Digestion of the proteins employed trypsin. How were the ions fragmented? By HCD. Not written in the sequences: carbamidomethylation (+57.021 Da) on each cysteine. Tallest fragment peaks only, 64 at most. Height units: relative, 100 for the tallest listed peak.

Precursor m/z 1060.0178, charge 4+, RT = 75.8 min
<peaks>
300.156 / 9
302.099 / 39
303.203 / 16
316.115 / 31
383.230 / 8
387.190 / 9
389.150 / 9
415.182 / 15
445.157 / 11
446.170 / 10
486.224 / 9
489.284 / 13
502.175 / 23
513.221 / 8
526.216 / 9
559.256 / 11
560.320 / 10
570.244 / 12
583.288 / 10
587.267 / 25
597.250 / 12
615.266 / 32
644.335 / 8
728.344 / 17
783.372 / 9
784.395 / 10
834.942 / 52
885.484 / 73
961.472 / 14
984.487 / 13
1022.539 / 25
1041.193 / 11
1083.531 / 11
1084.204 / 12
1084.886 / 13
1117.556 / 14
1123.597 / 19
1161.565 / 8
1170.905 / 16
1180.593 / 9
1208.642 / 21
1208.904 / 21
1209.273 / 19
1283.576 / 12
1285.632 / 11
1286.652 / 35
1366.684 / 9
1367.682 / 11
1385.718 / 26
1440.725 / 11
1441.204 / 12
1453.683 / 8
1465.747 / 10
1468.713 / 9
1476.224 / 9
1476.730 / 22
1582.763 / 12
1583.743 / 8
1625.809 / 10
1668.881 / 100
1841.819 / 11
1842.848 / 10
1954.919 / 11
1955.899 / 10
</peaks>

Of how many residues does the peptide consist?
Its length is 39 residues.

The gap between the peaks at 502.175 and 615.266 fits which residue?
The peaks are 113.091 apart, matching leucine or isoleucine (L/I) with residue mass 113.084.

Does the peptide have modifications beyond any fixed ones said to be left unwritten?
No, there is none to report.

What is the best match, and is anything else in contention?
1. AEDEGILCVEGIAGGPVHIDYNCVPSVVYTHPEVAWVGK 99%

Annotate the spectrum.
1668.881 (y15); 885.484 (y8); 834.942 (y15²⁺); 302.099 (DEG internal); 1286.652 (y11); 615.266 (b6); 316.115 (b3); 1385.718 (y12); 587.267 (a6); 1022.539 (y9); 502.175 (b5); 1476.730 (b28²⁺ 13C); 1123.597 (y10); 728.344 (b7); 303.203 (y3); 415.182 (DEGI internal); 984.487 (y27³⁺); 489.284 (y4); 1084.204 (y30³⁺); 597.250 (b6-H2O); 1285.632 (y22²⁺); 445.157 (b4); 1440.725 (y26²⁺); 1041.193 (y29³⁺); 560.320 (y5); 446.170 (CVEG internal); 583.288 (PEVAW internal); 1625.809 (y30²⁺); 300.156 (EGI internal); 1476.224 (b28²⁺); 389.150 (CVE internal); 383.230 (VPSV internal); 1453.683 (b15-H2O)

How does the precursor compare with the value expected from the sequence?
Error +2.9 ppm vs. calculated m/z 1060.0147.

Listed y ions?
y3, y4, y5, y8, y9, y10, y11, y12, y15, y22, y26, y27, y29 and y30.

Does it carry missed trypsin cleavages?
The peptide contains none.